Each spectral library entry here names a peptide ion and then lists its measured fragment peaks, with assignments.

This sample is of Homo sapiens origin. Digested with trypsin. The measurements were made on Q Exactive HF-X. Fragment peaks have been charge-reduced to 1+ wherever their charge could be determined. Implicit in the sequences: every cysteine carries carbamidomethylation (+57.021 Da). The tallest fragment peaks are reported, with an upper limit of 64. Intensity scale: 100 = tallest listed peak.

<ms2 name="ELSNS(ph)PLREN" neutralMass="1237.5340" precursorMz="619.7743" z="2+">
<peak_mz>201.124 202.083 215.139 225.123 227.066 240.135 241.082 243.135 244.093 271.104 300.155 305.159 312.154 314.673 389.180 401.178 403.136 418.205 426.201 448.231 495.219 522.295 540.291 588.289 589.285 611.316 628.342 679.345 680.331 697.364 726.360 738.401 740.348 743.408 761.415 766.383 777.333 794.380 795.349 807.413 811.408 827.380 841.385 864.386 880.443 881.414 898.439 916.449 924.431 959.434 966.490 996.418 1041.553 1060.568 1064.472 1104.542 1122.534 1140.536 1150.609 1238.706 1248.594 1287.668 1385.661 1559.700</peak_mz>
<intensity>5.6 11.2 45.9 8.5 5.8 3.3 3.8 10.7 9.0 6.5 30.3 7.6 6.2 6.9 3.7 5.1 8.5 22.9 4.5 4.3 12.3 16.6 4.4 3.7 4.0 13.6 64.5 5.8 7.4 40.8 3.6 19.7 29.2 10.6 4.0 9.6 3.6 4.9 5.4 3.6 35.7 3.6 17.0 7.3 3.4 20.4 51.4 5.1 19.7 5.2 9.4 22.2 43.3 27.1 6.1 4.6 17.2 100.0 8.9 11.8 8.6 8.4 5.0 7.9</intensity>
<ann>"" "" "a2" "b2-H2O" "" "" "" "b2" "y2-H2O" "" "" "" "b3-H2O" "y5++" "" "y3-NH3" "" "y3" "b4-H2O" "" "" "" "" "" "" "y5-NH3" "y5" "" "" "y6-H3PO4" "" "" "" "" "" "" "y6-H2O" "" "y6" "" "y7-H3PO4" "" "" "" "" "" "y8-H3PO4" "" "" "b8-H2O" "" "y8" "" "" "" "" "" "" "" "" "" "" "" ""</ann>
</ms2>
Reliability: firm, 99%

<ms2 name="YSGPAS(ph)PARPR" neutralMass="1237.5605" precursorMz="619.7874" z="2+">
<peak_mz>223.108 272.172 290.113 298.141 324.683 333.195 470.231 471.264 545.237 579.340 596.364 665.391 671.382 765.438 816.448 833.475 869.428 873.473 890.498 931.456 960.504 967.401 977.528 988.476 1005.523 1075.514 1105.557 1122.582 1140.593 1158.605 1238.571</peak_mz>
<intensity>1.6 8.6 1.1 1.2 1.2 1.0 1.1 1.7 1.2 1.4 7.3 1.1 3.8 1.1 2.1 4.9 4.0 2.2 12.0 1.3 1.8 2.0 7.5 2.4 4.2 1.5 2.3 9.7 100.0 8.5 3.8</intensity>
<ann>"a2" "y2" "b3-H2O" "" "" "y6-H3PO4++" "" "" "b6-H3PO4" "y5-NH3" "y5" "y6-H3PO4" "" "" "" "y8-H3PO4" "b9-H3PO4" "" "y9-H3PO4" "y8" "" "b9" "y10-H3PO4" "y9" "" "y10" "" "" "" "" "prec"</ann>
</ms2>
Reliability: firm, 99%

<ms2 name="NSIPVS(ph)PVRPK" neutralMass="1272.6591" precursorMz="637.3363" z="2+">
<peak_mz>201.124 202.083 210.763 210.783 211.964 226.119 226.156 227.103 243.135 244.135 244.167 266.152 269.161 279.146 280.129 286.644 297.156 298.142 315.167 328.190 353.233 364.129 374.805 382.740 400.270 442.246 487.814 500.252 509.779 534.308 536.802 540.271 555.814 571.653 573.827 588.852 596.389 618.378 654.311 665.413 716.343 733.444 753.376 763.391 764.478 792.472 814.426 823.442 829.402 844.506 846.423 847.421 861.534 864.441 865.451 879.541 920.486 921.497 932.528 941.511 944.399 945.403 959.510 1174.598</peak_mz>
<intensity>2.4 18.4 2.0 1.9 1.1 5.1 1.4 4.3 1.3 1.6 5.8 2.1 2.6 3.5 1.8 1.2 13.4 3.4 15.1 3.1 1.1 3.1 1.1 2.1 1.8 2.2 1.8 1.3 1.2 3.4 3.4 1.4 6.0 1.4 7.5 1.3 12.3 1.5 1.3 9.3 4.9 1.8 2.5 2.4 4.1 3.9 1.3 1.5 3.5 2.3 3.7 9.8 100.0 1.3 1.4 3.5 2.0 6.6 1.8 1.9 2.1 4.2 54.7 4.7</intensity>
<ann>"internal SI" "b2" "" "" "" "" "y2-H2O" "" "" "" "y2" "" "" "" "" "" "b3-H2O" "b3-NH3" "b3" "" "internal PVR" "internal PVS(ph)" "" "y7-H3PO4++" "y3" "" "y9-H3PO4++" "" "" "" "y9++" "" "" "" "" "" "y5" "" "" "y6-H3PO4" "" "" "" "y6" "y7-H3PO4" "" "" "" "" "" "" "" "y8-H3PO4" "" "" "" "" "" "b9-H3PO4" "" "" "" "y8" ""</ann>
</ms2>
Reliability: firm, 99%